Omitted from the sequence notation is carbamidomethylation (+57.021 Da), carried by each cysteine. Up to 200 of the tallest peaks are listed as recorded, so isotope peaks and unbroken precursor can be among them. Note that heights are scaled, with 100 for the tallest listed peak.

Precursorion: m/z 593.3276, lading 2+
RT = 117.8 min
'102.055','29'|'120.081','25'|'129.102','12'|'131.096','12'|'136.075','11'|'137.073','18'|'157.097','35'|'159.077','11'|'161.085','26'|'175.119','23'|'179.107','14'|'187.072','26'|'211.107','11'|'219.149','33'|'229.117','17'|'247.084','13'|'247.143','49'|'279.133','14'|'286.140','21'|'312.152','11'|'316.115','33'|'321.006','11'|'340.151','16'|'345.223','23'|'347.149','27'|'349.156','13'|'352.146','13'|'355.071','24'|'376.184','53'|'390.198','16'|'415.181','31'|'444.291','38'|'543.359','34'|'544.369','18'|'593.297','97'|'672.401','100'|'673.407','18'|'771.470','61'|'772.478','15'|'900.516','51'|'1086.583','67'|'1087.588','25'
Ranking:
  VGEEVEVVGLR | confident, 99%
Modified residues: none | Formula: C51H88N14O18 | Calculated mass: 1184.6401 Da | Precursor error: +0.5 ppm | Explained intensity: 57% | Observed mass: 1184.641 Da
Interpreted peaks:
| m/z | ion |
|---|---|
| 672.401 | y(6) |
| 1086.583 | y(10) |
| 771.470 | y(7) |
| 900.516 | y(8) |
| 444.291 | y(4) |
| 157.097 | b(2) |
| 543.359 | y(5) |
| 316.115 | int. GEE |
| 415.181 | b(4) |
| 102.055 | Imm-E |
| 187.072 | int. GE |
| 1087.588 | y(10) 13C |
| 175.119 | y(1) |
| 345.223 | y(3) |
| 286.140 | b(3) |
| 673.407 | y(6) 13C |
| 229.117 | int. EV |
| 772.478 | y(7) 13C |
| 129.102 | a(2) |
| 159.077 | int. GE-28 |
| 211.107 | int. EV-18 |

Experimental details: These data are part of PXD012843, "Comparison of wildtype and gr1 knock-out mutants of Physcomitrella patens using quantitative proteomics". The analysed material came from Physcomitrium patens. 15N metabolic labelling of protonema, mill homogenisation, SDS extraction, FASP tryptic digestion; nanoLC C18 50 cm gradient on Q Exactive Plus, positive mode, top-12 HCD data-dependent acquisition. Conditions of this sample: material: protonema; treatment: low light; mixed genotypes: wild type background (plastid roGFP2 sensor line) and gr1 knockout. The proteins had been digested by trypsin. Precursors were fragmented using HCD.